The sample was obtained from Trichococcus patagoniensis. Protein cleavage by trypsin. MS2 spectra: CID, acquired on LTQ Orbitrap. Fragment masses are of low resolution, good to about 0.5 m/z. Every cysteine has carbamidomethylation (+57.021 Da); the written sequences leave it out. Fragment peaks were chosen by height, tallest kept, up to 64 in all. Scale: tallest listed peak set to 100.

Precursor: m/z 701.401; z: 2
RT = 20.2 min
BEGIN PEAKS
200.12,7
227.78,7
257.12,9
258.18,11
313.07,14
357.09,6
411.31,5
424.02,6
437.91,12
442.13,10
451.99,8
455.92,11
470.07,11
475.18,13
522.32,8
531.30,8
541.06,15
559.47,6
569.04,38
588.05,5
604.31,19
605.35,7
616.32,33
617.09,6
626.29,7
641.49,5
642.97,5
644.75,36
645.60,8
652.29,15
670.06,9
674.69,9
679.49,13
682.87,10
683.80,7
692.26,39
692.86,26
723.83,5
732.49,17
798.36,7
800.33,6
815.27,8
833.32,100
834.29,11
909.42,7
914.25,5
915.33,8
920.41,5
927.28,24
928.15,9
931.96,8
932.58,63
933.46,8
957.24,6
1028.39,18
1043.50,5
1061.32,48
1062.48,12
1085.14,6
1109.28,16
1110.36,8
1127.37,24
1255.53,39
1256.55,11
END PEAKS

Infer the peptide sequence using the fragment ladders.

Taking the precursor at m/z 701.401 with its charge of 2+, we get a neutral mass of 1400.787 Da.

The y ions, taken from the C-terminus, build up from water plus a proton (19.018):
y? 475.18: +456.16 = a gap (residues unknown)
y? 604.31: +129.13 = E
y? 732.49: +128.18 = K/Q
y? 833.32: +100.83 = T
y? 932.58: +99.26 = V
y? 1061.32: +128.74 = E
Subtract the last y ion from the whole peptide (MH+): 340.47 = a gap (residues unknown)

From the N-terminus, the b series, with one proton (1.007) as its origin:
b? 470.07: +469.06 = a gap (residues unknown)
b? 569.04: +98.97 = V
b? 670.06: +101.02 = T
b? 798.36: +128.30 = K/Q
b? 927.28: +128.92 = E
b? 1028.39: +101.11 = T
b? 1127.37: +98.98 = V
b? 1255.53: +128.16 = K/Q
What remains between the final b ion and the whole peptide (MH+, less water)? 128.25 = K/Q

So far the sequence reads {340.47}EVT(K/Q)ETV(K/Q)(K/Q), with masses in place of the unread parts.

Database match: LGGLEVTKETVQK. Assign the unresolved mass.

LGGL weighs 340.211, for the gap of 340.47.
The whole peptide comes to 1400.787 Da, against 1400.787 measured.

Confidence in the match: near certain
Identified fragments: 200.12: a3, 257.12: y2-H2O, 313.07: a4, 357.09: y3-NH3, 442.13: a5, 451.99: b5-H2O, 470.07: b5, 475.18: y4, 531.30: y9^2, 569.04: b6, 604.31: y5, 605.35: y5+i, 616.32: y11^2, 644.75: y12^2, 652.29: b7-H2O, 670.06: b7, 692.26: p-H2O^2, 732.49: y6, 798.36: b8, 815.27: y7-H2O, 833.32: y7, 834.29: y7+i, 909.42: b9-H2O, 914.25: y8-H2O, 915.33: y8-NH3, 927.28: b9, 928.15: b9+i, 932.58: y8, 933.46: y8+i, 1028.39: b10, 1043.50: y9-H2O, 1061.32: y9, 1062.48: y9+i, 1109.28: b11-H2O, 1127.37: b11, 1255.53: b12, 1256.55: b12+i